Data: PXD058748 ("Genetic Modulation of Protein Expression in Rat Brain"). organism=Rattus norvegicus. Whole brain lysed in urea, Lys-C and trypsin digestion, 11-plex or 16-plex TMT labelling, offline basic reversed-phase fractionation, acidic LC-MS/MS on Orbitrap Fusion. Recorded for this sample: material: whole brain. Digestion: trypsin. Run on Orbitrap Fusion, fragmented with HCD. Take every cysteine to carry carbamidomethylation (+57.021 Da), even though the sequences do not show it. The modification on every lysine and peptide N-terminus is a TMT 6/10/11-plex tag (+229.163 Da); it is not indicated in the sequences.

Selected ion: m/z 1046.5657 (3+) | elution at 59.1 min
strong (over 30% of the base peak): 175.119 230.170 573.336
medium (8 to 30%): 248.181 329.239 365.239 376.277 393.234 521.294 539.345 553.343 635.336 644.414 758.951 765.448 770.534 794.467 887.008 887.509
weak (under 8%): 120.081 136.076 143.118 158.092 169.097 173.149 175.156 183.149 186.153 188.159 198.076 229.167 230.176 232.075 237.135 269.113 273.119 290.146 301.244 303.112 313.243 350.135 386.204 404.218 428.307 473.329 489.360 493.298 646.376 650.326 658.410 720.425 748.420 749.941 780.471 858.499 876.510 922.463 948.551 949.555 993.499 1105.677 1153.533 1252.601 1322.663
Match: YQNLKPIGSGAQGIVCAAYDAVLDR
Certainty: 0.99
Calculated mass: 3136.6745 Da | Precursor error: +0.2 ppm | Share of listed intensity explained: 64% | Protein: Mitogen-activated protein kinase 10 (Mapk10, P49187) | Protein's organism: Rattus norvegicus | Neutral mass: 3136.675 Da | Residues whose order the peaks leave open: P6-I7, G8-G10, A18-D20, A21-L23
Interpreted peaks: 136.076 -> immonium Y | 158.092 -> y1-NH3+ | 175.119 -> y1+ | 230.170 -> intact tag | 232.075 -> internal-CA | 273.119 -> y2-NH3+ | 290.146 -> y2+ | 303.112 -> internal-CAA | 350.135 -> internal-AYD | 365.239 -> a1+ | 386.204 -> y3-NH3+ | 393.234 -> b1+ | 493.298 -> a2+ | 521.294 -> b2+ | 553.343 -> b5++ | 573.336 -> y5+ | 635.336 -> b3+ | 658.410 -> b7++ | 720.425 -> a4+ | 748.420 -> b4+ | 749.941 -> b10-H2O++ | 758.951 -> b10++ | 794.467 -> b11++ | 858.499 -> b12++ | 887.008 -> b13++ | 887.509 -> b13++ M+1 | 922.463 -> y8+ | 993.499 -> y9+ | 1105.677 -> b5+ | 1153.533 -> y10+ | 1252.601 -> y11+